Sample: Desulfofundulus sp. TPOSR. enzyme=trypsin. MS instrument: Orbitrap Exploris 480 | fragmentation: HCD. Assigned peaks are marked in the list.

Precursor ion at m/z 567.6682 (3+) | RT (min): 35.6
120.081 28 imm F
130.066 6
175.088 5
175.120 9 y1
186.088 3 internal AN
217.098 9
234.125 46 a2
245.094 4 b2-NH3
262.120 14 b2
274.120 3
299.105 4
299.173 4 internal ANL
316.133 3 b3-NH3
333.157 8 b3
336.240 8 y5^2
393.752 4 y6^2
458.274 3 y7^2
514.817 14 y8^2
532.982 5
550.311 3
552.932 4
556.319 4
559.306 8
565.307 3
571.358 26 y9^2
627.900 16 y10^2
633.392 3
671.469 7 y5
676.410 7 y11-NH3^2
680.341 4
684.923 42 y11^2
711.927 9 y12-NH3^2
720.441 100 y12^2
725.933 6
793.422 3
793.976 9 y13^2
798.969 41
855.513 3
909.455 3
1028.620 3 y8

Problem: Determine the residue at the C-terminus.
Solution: That is arginine (R).

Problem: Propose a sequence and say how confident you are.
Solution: NFANLLLEDVKIRR
Posterior probability: 0.99

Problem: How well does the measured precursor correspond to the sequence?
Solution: A theoretical m/z of 567.6651 puts the error at +5.5 ppm.

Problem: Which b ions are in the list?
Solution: b2 and b3.

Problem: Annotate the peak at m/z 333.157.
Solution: The m/z 333.157 peak is b3, meaning the first 3 residues (NFA), charge 1+.